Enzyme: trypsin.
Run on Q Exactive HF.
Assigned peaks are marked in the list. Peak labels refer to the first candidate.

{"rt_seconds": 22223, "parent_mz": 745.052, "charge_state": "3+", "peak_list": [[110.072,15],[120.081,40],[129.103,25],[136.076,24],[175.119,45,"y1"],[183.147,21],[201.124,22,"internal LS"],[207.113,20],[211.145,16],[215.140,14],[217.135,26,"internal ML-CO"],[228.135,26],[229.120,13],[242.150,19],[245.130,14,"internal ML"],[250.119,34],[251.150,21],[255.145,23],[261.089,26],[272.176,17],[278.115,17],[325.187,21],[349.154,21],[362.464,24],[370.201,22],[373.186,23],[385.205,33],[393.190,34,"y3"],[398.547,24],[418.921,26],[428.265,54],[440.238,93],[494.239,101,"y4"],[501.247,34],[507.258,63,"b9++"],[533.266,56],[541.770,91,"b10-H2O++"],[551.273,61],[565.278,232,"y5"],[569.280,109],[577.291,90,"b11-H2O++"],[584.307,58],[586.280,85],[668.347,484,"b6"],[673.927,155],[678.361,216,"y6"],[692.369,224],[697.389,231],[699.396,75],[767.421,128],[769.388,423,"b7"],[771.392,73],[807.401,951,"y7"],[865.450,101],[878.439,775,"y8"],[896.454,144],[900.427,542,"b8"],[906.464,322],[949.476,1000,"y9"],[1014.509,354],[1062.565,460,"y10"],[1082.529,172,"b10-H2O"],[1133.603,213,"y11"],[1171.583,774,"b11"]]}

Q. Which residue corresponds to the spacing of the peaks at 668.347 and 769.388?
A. Gap: 101.041 | Match: threonine (T) | Residue mass: 101.048

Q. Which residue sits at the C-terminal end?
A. Arginine, i.e. R.

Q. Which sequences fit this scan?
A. ERPAVDTMLSALAAELATSMR (99%)

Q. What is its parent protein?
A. HEAT repeat-containing protein 1 (BN1205_095120, B6KAG9, Toxoplasma gondii), residues 3101 to 3121.

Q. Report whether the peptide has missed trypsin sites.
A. None present.

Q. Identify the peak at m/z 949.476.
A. The annotation at m/z 949.476 is y9, which stands for the last 9 residues (AAELATSMR), charge 1+.